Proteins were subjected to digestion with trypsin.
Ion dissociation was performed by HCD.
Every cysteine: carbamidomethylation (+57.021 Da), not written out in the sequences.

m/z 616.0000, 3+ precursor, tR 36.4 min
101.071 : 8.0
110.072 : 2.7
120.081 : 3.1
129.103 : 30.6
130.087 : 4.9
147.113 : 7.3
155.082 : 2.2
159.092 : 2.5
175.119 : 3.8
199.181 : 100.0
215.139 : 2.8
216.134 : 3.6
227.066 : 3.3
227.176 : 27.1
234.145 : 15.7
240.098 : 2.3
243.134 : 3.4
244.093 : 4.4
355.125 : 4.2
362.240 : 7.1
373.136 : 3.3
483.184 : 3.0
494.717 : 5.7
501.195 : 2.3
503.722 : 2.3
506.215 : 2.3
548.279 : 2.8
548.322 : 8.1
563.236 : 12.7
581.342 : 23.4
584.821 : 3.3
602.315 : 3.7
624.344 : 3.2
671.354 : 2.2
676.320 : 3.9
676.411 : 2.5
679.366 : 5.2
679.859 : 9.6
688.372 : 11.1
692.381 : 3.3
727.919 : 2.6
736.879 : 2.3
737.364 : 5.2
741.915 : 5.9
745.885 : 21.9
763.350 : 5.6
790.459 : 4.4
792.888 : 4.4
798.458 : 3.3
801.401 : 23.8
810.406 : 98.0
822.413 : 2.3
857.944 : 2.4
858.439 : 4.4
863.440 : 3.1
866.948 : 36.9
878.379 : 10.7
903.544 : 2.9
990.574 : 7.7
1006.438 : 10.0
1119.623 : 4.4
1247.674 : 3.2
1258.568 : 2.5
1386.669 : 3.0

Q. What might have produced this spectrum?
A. IIEDQQESLNKWKSK (0.90)

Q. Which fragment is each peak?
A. 101.071 (imm Q), 129.103 (y1-H2O), 130.087 (y1-NH3), 147.113 (y1), 159.092 (imm W), 199.181 (a2), 215.139 (internal-IE-CO), 216.134 (y2-H2O), 227.176 (b2), 234.145 (y2), 243.134 (internal-IE), 244.093 (internal-DQ), 355.125 (internal-EDQ-H2O), 362.240 (y3), 373.136 (internal-EDQ), 501.195 (internal-EDQQ), 548.322 (y4), 624.344 (y10^2), 676.411 (y5), 679.366 (y11-H2O^2), 679.859 (y11-NH3^2), 688.372 (y11^2), 736.879 (y12-H2O^2), 737.364 (y12-NH3^2), 745.885 (y12^2), 790.459 (y6), 801.401 (y13-H2O^2), 810.406 (y13^2), 857.944 (y14-H2O^2), 858.439 (y14-NH3^2), 866.948 (y14^2), 903.544 (y7), 990.574 (y8), 1119.623 (y9), 1247.674 (y10)